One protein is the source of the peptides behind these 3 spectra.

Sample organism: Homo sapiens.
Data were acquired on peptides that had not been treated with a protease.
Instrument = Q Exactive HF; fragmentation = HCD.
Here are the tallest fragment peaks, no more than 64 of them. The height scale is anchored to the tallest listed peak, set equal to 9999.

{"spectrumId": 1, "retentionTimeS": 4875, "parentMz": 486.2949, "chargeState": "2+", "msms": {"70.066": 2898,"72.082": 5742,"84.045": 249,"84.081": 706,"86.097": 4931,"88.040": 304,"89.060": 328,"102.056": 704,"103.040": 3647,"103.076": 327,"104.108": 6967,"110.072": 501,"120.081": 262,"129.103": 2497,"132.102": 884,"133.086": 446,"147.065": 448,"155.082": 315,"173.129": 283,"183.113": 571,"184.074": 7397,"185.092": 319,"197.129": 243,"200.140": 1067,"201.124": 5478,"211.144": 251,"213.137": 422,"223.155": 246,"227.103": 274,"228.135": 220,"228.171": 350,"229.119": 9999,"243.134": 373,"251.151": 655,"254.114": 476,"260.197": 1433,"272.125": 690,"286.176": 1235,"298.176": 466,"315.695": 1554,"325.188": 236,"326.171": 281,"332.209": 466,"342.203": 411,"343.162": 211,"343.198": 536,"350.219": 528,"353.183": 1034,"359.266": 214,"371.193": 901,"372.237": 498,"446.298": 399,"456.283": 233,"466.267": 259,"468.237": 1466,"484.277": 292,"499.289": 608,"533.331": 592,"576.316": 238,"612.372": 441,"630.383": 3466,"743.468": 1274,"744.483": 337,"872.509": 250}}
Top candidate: VELPSSVKL (99%)
Annotation: 132.102: y1, 260.197: y2, 359.266: y3, 446.298: y4, 533.331: y5, 630.383: y6, 315.695: y6(2+), 743.468: y7, 372.237: y7(2+), 872.509: y8, 229.119: b2, 342.203: b3, 612.372: y6-H2O, 201.124: a2, 185.092: int PS, 211.144: int LP, 228.171: int VK, 243.134: int EL, 254.114: int PSS-H2O, 272.125: int PSS, 298.176: int LPS, 371.193: int PSSV, 499.289: int PSSVK, 70.066: imm. P, 72.082: imm. V, 84.045: imm. E-H2O, 84.081: imm. K-NH3, 86.097: imm. L/I, 102.056: imm. E

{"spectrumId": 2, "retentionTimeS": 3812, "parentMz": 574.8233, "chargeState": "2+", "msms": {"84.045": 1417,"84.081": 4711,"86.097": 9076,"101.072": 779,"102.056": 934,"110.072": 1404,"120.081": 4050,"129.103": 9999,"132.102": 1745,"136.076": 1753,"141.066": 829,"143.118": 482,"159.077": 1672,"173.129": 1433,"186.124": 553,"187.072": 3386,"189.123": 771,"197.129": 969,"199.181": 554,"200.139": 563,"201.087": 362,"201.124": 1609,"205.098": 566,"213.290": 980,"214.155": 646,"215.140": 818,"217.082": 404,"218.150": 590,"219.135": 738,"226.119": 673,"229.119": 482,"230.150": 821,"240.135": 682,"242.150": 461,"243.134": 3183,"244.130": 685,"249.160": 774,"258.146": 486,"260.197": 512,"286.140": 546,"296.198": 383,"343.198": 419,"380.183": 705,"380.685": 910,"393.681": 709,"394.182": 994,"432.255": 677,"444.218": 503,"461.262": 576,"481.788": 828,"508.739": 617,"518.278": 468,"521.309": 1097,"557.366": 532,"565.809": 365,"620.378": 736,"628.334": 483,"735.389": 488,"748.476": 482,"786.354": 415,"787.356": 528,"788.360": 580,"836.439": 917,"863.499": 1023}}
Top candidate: GEVDKVGKFGL (99%)
Annotation: 132.102: y1, 189.123: y2, 521.309: y5, 620.378: y6, 748.476: y7, 863.499: y8, 432.255: y8(2+), 481.788: y9(2+), 187.072: b2, 286.140: b3, 628.334: b6, 159.077: a2, 258.146: a3, 343.198: int VDK, 84.045: imm. E-H2O, 84.081: imm. K-NH3, 86.097: imm. L/I, 102.056: imm. E, 120.081: imm. F

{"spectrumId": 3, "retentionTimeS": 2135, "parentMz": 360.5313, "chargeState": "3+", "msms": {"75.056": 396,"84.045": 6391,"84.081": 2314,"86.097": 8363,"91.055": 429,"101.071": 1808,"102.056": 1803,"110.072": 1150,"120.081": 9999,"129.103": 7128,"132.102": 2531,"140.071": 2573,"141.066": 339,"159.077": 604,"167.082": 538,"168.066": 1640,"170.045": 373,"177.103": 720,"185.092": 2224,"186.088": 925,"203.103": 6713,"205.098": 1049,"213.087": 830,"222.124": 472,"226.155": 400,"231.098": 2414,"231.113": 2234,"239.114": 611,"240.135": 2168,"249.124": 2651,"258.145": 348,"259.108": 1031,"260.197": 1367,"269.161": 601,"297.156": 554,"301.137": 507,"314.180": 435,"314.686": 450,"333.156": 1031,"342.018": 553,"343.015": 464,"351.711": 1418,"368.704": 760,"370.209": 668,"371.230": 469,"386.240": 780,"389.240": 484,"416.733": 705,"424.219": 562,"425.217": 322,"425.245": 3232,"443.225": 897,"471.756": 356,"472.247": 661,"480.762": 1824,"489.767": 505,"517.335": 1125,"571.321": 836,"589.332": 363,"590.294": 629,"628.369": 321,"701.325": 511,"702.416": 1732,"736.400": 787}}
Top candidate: TEFGQKEKL (99%)
Annotation: 132.102: y1, 260.197: y2, 389.240: y3, 517.335: y4, 702.416: y6, 351.711: y6(2+), 425.245: y7(2+), 489.767: y8(2+), 231.098: b2, 371.230: y3-H2O, 628.369: y5-NH3, 314.686: y5-NH3(2+), 416.733: y7-NH3(2+), 480.762: y8-H2O(2+), 213.087: b2-H2O, 203.103: a2, 177.103: int FG-CO, 186.088: int GQ, 205.098: int FG, 240.135: int KE-H2O, 258.145: int KE, 333.156: int FGQ, 386.240: int KEK, 443.225: int GQKE, 84.045: imm. E-H2O, 84.081: imm. K-NH3, 86.097: imm. L/I, 101.071: imm. Q, 102.056: imm. E, 120.081: imm. F

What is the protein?
Sacsin (SACS, Q9NZJ4).